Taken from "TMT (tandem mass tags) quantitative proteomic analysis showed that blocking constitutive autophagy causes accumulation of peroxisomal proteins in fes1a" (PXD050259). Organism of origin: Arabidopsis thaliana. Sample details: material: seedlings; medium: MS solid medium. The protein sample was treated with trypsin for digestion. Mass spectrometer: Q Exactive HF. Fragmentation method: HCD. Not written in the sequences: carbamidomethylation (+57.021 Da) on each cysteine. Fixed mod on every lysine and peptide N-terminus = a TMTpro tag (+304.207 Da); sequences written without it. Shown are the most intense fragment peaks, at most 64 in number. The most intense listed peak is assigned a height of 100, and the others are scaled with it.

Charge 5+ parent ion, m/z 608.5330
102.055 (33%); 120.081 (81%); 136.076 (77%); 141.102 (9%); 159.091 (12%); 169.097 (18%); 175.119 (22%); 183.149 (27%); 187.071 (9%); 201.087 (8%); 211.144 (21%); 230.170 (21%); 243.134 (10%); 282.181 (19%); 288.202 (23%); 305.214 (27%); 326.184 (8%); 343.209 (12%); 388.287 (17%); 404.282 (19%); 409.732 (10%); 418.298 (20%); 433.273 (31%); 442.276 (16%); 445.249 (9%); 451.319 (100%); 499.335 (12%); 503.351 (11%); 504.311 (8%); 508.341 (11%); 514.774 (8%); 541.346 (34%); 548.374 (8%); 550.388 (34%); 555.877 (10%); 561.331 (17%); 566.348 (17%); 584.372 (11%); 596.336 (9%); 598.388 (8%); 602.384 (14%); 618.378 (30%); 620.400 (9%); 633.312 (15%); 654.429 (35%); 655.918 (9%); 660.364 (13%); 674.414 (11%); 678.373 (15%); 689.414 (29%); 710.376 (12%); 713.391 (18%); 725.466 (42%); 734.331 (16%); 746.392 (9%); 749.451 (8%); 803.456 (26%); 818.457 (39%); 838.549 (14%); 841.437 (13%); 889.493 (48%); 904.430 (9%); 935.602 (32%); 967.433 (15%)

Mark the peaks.
451.319 = y1 +K, 499.335 = y3^2 +NK, 555.877 = y4^2 +L, 620.400 = y5^2 +E, 655.918 = y6^2 +A, 433.273 = b1 +Q, 504.311 = b2 +A, 678.373 = b4 +SS, 841.437 = b5 +Y, 660.364 = b4-H2O, 102.055 = imm E, 136.076 = imm Y, 305.214 = whole tag

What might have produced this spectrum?
QASSYICDAGEELAELNKK 99%

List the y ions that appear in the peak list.
y1, y3, y4, y5 and y6.

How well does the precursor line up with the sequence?
The deviation from the calculated m/z of 608.5315 is +2.4 ppm.